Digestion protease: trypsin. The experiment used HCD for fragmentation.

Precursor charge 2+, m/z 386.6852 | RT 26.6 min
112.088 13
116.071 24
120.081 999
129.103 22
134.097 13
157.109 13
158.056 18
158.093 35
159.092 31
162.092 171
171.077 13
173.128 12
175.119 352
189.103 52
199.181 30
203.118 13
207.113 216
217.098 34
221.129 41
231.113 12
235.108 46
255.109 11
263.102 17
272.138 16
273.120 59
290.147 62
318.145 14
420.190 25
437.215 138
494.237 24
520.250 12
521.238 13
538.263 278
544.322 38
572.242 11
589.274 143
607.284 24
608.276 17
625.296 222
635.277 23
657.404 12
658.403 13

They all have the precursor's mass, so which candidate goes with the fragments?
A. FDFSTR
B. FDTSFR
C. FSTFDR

Answer: C, FSTFDR. The matched b and y ions number 3 for A, 3 for B and 6 for C.

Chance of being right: 99%
Ions assigned: 112.088 imm. R-NH3; 120.081 imm. F; 157.109 y1-H2O; 158.093 y1-NH3; 175.119 y1; 207.113 a2; 217.098 b2-H2O; 235.108 b2; 263.102 int(FD); 272.138 y2-H2O; 273.120 y2-NH3; 290.147 y2; 318.145 b3-H2O; 420.190 y3-NH3; 437.215 y3; 520.250 y4-H2O; 521.238 y4-NH3; 538.263 y4; 607.284 y5-H2O; 625.296 y5